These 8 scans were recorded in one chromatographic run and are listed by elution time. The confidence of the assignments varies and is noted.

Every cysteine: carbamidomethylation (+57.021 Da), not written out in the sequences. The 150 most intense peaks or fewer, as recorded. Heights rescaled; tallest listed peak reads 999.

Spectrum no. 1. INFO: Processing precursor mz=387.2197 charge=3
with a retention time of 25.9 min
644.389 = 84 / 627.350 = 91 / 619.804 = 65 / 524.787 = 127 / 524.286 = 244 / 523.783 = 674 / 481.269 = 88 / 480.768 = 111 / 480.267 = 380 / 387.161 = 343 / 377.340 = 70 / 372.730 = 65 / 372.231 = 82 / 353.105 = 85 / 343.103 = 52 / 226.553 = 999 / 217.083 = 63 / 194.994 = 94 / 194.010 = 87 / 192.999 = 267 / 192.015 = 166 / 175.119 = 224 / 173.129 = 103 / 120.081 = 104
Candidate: LSSEVEALRR
Chance of being right: 0.95
Neutral mass: 1158.637 Da
Fragment assignments: a2 173.129; y1 175.119; SE internal 217.083; y6 2+ 372.231; y6 2+ 13C 372.730; y8 2+ 480.267; y8 2+ 13C 480.768; y8 2+ 13C2 481.269; y9 2+ 523.783; y9 2+ 13C 524.286; y9 2+ 13C2 524.787; y5-NH3 627.350; y5 644.389

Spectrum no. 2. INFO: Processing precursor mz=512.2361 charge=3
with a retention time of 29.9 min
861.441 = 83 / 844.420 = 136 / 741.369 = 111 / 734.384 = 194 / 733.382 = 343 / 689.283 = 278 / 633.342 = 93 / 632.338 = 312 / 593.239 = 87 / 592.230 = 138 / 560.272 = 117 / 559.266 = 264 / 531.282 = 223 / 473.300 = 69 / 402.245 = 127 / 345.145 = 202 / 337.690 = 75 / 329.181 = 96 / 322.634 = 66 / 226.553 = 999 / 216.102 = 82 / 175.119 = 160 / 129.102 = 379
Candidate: CRIEISSPCCPR
Chance of being right: 0.90
Neutral mass: 1533.686 Da
Fragment assignments: y1 175.119; y5 2+ 345.145; b4 559.266; b4 13C 560.272; y4 592.230; y4 13C 593.239; y5 689.283; b6-H2O 741.369

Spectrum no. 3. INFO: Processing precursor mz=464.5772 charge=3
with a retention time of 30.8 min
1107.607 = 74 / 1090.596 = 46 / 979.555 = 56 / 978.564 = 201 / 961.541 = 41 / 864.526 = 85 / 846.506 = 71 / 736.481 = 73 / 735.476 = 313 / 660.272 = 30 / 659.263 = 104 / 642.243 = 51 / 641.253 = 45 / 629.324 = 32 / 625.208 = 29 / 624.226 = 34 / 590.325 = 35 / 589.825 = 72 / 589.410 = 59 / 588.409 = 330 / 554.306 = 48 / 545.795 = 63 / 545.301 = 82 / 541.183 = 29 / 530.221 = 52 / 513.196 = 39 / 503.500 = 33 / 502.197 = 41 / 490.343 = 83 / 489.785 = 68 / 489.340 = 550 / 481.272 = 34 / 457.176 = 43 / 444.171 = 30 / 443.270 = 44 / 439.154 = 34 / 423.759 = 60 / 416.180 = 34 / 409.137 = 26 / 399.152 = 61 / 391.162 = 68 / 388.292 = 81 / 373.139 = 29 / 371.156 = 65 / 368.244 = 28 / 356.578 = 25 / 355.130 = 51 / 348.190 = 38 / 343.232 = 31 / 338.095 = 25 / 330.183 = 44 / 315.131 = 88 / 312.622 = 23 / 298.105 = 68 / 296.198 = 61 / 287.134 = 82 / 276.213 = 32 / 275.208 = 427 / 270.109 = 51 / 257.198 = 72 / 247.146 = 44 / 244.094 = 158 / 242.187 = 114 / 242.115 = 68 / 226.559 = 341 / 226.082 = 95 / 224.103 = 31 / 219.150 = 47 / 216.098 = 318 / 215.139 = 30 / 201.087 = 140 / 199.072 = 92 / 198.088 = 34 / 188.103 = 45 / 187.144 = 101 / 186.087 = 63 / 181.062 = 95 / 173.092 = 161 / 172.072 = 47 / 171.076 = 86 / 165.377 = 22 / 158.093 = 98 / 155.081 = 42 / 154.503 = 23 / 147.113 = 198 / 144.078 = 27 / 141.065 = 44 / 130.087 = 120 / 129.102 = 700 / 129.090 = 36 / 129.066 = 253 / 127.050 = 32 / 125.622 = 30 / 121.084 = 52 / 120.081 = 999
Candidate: QSSQRM(ox)RQNLK
Chance of being right: 0.75
Neutral mass: 1390.710 Da
Fragment assignments: y1-H2O 129.102; y1-NH3 130.087; y1 147.113; a2 188.103; b2-H2O 198.088; b2-NH3 199.072; b2 216.098; y2-H2O 242.187; y7 2+ 481.272; y8 2+ 545.301; y7 961.541
Further peaks fit a co-eluting peptide: TNAENEFVTIKK (3+, m/z 465.25): y2 275.208; b3 287.134; y3 388.292; b4 416.180; y4 489.340; b5 530.221; y5 588.409; b6 659.263; y6 735.476; y8 978.564; y9 1107.607

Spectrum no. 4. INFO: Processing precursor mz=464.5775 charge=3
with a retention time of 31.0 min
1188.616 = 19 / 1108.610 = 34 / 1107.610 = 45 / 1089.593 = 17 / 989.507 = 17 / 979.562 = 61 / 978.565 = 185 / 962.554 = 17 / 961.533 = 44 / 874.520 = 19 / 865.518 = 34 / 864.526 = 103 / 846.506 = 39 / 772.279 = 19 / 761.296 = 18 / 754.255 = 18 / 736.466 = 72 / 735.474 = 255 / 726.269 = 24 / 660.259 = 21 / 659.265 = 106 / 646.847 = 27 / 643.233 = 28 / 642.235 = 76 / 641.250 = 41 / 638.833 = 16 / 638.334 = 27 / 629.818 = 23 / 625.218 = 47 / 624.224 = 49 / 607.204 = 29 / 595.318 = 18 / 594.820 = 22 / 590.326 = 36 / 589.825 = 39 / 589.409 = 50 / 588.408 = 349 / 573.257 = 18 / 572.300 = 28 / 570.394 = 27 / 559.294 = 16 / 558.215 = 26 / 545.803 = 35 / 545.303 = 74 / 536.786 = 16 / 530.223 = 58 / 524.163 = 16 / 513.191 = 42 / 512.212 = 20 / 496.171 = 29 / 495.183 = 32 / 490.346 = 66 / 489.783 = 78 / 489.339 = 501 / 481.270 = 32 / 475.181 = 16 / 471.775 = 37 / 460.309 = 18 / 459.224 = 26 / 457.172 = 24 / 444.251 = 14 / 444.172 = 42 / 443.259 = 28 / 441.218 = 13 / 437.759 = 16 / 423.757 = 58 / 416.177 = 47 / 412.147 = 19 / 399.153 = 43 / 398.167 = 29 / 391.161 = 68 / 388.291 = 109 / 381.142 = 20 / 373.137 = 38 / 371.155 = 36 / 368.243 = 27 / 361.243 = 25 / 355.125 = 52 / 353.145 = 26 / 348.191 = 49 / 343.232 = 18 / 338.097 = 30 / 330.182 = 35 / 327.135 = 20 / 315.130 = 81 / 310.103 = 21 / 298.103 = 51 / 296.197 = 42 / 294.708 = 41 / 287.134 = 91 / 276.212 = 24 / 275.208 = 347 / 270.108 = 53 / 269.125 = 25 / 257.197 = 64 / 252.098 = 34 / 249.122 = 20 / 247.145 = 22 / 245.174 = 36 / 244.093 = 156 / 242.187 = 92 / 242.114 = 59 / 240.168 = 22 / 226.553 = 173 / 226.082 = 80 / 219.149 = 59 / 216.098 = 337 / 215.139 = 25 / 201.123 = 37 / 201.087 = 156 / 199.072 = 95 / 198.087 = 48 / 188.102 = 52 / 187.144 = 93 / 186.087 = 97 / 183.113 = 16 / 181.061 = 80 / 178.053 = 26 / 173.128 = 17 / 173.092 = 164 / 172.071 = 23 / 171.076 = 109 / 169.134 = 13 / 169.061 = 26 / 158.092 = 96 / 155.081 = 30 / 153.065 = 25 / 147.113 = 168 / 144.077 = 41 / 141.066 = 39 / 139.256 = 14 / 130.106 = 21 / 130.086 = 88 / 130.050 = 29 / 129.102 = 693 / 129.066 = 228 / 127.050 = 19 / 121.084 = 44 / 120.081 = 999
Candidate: QSSQRM(ox)RQNLK
Chance of being right: 0.80
Neutral mass: 1390.711 Da
Fragment assignments: y1-H2O 129.102; y1-NH3 130.086; y1-H2O 13C 130.106; y1 147.113; a2 188.102; b2-H2O 198.087; b2-NH3 199.072; b2 216.098; y2-H2O 242.187; y7 2+ 481.270; y8-NH3 2+ 536.786; y8 2+ 545.303; y8 2+ 13C 545.803; y7 961.533; y8 1089.593
Further peaks fit a co-eluting peptide: TNAENEFVTIKK (3+, m/z 465.25): y2 275.208; b3 287.134; y3 388.291; b4 416.177; y4 489.339; b5 530.223; y5 588.408; b6 659.265; y6 735.474; y8 978.565; y9 1107.610

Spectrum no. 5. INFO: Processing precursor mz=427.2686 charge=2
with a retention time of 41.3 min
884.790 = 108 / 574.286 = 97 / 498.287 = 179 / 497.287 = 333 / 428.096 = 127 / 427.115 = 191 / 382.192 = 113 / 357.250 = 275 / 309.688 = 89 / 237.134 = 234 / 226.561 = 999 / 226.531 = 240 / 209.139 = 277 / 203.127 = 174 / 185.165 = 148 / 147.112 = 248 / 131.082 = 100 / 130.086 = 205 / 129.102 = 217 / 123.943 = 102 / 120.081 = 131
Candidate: none found
Neutral mass: 852.523 Da

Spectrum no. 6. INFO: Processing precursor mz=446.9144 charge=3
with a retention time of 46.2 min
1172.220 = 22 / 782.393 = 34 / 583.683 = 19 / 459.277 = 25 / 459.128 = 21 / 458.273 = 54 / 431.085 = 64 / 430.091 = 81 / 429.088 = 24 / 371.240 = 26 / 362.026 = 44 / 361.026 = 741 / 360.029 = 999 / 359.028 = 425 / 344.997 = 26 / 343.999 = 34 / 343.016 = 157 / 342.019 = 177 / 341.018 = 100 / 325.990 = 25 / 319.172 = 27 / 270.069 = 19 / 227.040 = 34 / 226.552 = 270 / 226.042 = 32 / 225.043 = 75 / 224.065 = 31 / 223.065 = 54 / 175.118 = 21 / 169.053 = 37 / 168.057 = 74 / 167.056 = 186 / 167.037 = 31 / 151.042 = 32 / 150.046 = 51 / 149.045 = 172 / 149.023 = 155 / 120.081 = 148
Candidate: NVHGINFVSPVR
Chance of being right: 0.70
Neutral mass: 1337.721 Da
Fragment assignments: immonium F 120.081; y1 175.118; y3 371.240; y4 458.273; y4 13C 459.277; b7 782.393

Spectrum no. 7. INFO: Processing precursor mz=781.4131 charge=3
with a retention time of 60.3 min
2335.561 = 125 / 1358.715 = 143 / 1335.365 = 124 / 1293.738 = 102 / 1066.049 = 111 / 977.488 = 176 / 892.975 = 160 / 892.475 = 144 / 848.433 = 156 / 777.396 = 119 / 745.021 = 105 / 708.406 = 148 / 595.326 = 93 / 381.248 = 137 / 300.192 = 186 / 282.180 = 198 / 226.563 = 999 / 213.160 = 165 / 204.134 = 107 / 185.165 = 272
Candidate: VLSVCPSNKPAIVEAGGM(ox)QALGK
Chance of being right: 0.90
Neutral mass: 2341.217 Da
Fragment assignments: a2 185.165; y2 204.134; b2 213.160; b3-H2O 282.180; b3 300.192; b4-H2O 381.248; y12 2+ 595.326; y8 777.396; y9 848.433; y18 2+ 892.475; y18 2+ 13C 892.975; y10 977.488

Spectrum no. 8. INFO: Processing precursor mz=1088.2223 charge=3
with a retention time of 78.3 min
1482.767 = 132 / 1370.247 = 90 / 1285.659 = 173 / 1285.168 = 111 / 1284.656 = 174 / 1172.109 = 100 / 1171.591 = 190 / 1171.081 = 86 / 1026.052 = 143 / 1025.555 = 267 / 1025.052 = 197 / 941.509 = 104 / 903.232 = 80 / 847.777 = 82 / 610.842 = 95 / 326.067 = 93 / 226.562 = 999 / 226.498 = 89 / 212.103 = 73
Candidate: SPNPEGINIYEPAPPTGPTQRPLETLGNFR
Chance of being right: 0.60
Neutral mass: 3261.645 Da
Fragment assignments: y19 2+ 1025.052; y19 2+ 13C 1025.555; y19 2+ 13C2 1026.052; y21 2+ 1171.081; y21 2+ 13C 1171.591; y23 2+ 1284.656; y23 2+ 13C 1285.168; y23 2+ 13C2 1285.659; y27 2+ 1482.767

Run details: Enzymatic digestion was performed using trypsin. The mass spectrometer was Orbitrap Exploris 480.